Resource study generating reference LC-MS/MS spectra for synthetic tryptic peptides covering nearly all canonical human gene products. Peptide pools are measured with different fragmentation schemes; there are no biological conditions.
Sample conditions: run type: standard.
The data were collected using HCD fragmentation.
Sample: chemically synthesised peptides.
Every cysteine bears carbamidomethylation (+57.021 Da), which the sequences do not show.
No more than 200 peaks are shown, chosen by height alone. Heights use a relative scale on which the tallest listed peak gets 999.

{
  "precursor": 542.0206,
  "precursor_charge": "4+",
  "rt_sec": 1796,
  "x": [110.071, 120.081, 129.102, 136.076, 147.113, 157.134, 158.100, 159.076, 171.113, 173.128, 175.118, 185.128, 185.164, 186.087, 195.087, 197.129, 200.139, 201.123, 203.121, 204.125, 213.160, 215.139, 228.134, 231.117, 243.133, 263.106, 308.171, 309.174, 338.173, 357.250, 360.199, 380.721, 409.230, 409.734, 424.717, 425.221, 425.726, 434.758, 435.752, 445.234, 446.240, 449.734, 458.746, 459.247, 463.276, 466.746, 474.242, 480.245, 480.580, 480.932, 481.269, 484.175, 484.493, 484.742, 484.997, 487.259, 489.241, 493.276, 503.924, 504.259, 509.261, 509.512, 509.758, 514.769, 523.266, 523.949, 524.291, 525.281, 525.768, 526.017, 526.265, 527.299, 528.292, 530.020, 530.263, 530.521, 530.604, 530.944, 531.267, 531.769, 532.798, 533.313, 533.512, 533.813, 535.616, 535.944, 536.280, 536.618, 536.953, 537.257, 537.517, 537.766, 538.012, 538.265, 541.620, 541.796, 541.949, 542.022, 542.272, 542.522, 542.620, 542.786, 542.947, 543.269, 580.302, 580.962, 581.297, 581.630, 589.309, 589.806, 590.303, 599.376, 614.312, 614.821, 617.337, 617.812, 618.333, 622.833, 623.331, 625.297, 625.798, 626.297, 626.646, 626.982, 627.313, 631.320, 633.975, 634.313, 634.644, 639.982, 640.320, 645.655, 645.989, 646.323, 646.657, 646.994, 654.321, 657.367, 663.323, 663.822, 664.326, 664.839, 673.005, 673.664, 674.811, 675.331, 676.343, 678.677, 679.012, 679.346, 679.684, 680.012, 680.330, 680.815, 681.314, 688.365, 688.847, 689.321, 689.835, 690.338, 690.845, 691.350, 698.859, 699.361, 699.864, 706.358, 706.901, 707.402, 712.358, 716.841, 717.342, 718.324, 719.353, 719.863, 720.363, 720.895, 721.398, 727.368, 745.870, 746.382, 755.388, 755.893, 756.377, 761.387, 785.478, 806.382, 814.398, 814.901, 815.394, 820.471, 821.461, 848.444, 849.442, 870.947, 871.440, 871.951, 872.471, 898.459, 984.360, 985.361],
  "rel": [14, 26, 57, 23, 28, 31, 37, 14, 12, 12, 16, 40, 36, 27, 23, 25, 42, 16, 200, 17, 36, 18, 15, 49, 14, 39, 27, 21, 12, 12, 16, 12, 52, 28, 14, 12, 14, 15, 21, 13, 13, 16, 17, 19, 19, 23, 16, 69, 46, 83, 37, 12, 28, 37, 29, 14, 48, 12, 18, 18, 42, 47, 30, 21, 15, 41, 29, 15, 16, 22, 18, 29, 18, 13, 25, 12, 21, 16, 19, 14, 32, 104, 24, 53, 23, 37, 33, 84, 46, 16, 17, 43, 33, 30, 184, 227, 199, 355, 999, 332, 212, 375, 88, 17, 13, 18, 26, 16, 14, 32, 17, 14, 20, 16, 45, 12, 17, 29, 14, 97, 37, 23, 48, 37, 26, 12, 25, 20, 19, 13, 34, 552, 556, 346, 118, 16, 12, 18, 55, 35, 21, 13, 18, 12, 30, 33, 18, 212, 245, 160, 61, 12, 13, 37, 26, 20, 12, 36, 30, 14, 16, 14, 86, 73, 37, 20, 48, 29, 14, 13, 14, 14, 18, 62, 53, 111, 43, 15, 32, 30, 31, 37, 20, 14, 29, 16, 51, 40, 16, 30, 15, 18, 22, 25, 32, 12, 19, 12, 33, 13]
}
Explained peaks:
175.118	y1 +R
360.199	y3 +QG
489.241	y4 +E
617.337	y5 +K
409.230	y7^2 +SL
466.746	y8^2 +D
625.297	y11^2 +GME
689.321	y12^2 +Q
745.870	y13^2 +L
814.398	y14^2 +H
870.947	y15^2 +L
580.962	y15^3
626.646	y16^3 +H
645.655	y17^3 +G
484.493	y17^4
678.677	y18^3 +V
509.261	y18^4
231.117	b2 +MV
338.173	b6^2
458.746	b8^2 +LQ
487.259	b9^2 +G
674.811	b12^2 +MED
718.324	b13^2 +S
680.815	y12-NH3^2
203.121	a2
537.517	parent-H2O^4
537.766	parent-NH3^4
542.022	parent^4
173.128	internal SL-CO
186.087	internal QG
195.087	internal GH
201.123	internal SL
308.171	internal GHL
445.234	internal GHLH
110.071	imm H
204.125	a2+i
409.734	y7^2+i
459.247	b8^2+i
484.742	y17^4+i
484.997	y17^4+2i
509.512	y18^4+i
509.758	y18^4+2i
581.297	y15^3+i
581.630	y15^3+2i
625.798	y11^2+i
626.297	y11^2+2i
626.982	y16^3+i
627.313	y16^3+2i
645.989	y17^3+i
646.323	y17^3+2i
646.657	y17^3+3i
679.012	y18^3+i
679.346	y18^3+2i
679.684	y18^3+3i
681.314	y12-NH3^2+i
814.901	y14^2+i
871.440	y15^2+i
Leading candidate: MVGHLHLQGMEDSLKEQGR - almost certain
PTMs: none
Intensity explained: 41%
Observed mass: 2164.053 Da
Order taken from the database: M10-E11, Q17-G18